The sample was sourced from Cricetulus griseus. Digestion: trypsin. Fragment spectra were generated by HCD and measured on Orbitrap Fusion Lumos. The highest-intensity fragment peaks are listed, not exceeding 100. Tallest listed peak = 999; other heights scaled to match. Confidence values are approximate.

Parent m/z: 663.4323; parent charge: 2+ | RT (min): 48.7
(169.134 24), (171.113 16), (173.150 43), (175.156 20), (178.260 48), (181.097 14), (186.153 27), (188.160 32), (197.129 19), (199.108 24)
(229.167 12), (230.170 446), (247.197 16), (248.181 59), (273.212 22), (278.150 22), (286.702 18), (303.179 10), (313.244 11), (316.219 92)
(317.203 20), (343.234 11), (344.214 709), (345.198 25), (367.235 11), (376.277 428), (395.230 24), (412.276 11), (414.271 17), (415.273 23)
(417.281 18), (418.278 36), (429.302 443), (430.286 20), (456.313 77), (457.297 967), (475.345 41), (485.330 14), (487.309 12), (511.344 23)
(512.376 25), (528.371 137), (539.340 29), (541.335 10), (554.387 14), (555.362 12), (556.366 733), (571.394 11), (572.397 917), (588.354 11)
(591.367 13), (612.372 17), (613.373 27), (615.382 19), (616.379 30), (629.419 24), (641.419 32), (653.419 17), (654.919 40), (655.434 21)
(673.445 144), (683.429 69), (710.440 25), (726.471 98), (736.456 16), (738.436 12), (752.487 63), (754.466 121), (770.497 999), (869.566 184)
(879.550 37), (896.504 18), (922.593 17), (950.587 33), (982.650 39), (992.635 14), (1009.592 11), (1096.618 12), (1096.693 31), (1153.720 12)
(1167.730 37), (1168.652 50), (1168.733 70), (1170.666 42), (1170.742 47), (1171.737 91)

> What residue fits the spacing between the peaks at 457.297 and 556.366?
A gap of 99.069 fits valine (V), residue mass 99.068.

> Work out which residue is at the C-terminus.
Lysine (K)

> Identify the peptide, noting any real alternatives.
[TMT6plex]-NIVPTPVK[TMT6plex]
Estimated probability: 99%
Other possibilities: nothing close

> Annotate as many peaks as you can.
376.28: y1 | 475.35: y2 | 572.40: y3 | 673.45: y4 | 770.50: y5 | 869.57: y6 | 982.65: y7 | 344.21: b1 | 457.30: b2 | 556.37: b3 | 653.42: b4 | 754.47: b5 | 950.59: b7 | 554.39: y3-H2O | 655.43: y4-H2O | 752.49: y5-H2O | 539.34: b3-NH3 | 736.46: b5-H2O | 316.22: a1 | 429.30: a2 | 528.37: a3 | 726.47: a5 | 922.59: a7 | 654.92: prec-NH3^2 | 169.13: VP-CO internal | 171.11: PT-CO internal | 181.10: PT-H2O internal | 197.13: VP internal | 199.11: PT internal | 395.23: VPTP internal | 230.17: intact tag
Probably co-isolated: [TMT6plex]-SLGTFSQK[TMT6plex] (2+), giving 430.29: b2 | 487.31: b3 | 588.35: b4 | 591.37: y3 | 738.44: y4 | 896.50: y6 | 1009.59: y7